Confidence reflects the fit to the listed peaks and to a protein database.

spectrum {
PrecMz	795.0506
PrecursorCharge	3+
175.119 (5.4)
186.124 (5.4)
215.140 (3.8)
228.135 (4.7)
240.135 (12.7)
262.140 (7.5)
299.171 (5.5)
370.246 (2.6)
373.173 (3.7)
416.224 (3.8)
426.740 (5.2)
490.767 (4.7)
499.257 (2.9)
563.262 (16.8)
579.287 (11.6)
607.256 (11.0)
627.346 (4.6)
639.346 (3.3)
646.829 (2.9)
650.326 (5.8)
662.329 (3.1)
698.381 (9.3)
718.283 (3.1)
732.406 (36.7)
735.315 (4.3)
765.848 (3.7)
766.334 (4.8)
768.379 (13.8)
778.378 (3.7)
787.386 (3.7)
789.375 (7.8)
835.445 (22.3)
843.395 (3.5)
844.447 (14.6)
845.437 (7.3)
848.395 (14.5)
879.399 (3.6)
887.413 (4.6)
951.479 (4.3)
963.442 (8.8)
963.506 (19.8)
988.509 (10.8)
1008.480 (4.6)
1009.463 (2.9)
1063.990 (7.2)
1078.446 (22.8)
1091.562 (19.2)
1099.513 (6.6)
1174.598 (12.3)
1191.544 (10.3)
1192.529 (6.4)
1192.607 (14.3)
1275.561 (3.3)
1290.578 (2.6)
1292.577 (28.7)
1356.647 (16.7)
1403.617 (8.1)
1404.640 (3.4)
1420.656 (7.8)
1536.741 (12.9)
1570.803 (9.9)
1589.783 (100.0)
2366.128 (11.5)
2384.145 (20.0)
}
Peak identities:
215.140 int. TL
240.135 b2-NH3
262.140 y2
370.246 b3
373.173 y3-H2O
607.256 y5
627.346 b5
698.381 b6
718.283 y6-NH3
735.315 y6
765.848 y13-H2O²⁺
766.334 y13-NH3²⁺
768.379 b13²⁺
789.375 precursor-NH3³⁺
835.445 b7
843.395 y14²⁺
848.395 y7
963.442 y8
963.506 b8
1063.990 y18²⁺
1078.446 y9
1091.562 b9
1099.513 y19²⁺
1174.598 b10-H2O
1191.544 y10
1192.607 b10
1275.561 y11-NH3
1292.577 y11
1403.617 y12-NH3
1420.656 y12
Top candidate: K[Carbamidomethyl]ALQEAHQQTLDDLQSEEDK
Confidence: 0.60
Lower-ranked matches: [Carbamidomethyl]-KALQEAHQQTLDDLQSEEDK, probability 0.30

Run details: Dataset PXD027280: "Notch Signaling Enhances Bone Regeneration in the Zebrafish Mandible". Species of origin: Danio rerio. Sample details: material: regenerating mandible tissue. The sample was digested using trypsin. The spectra were recorded on Q Exactive HF. Note that fragments of known charge are reported as if singly charged.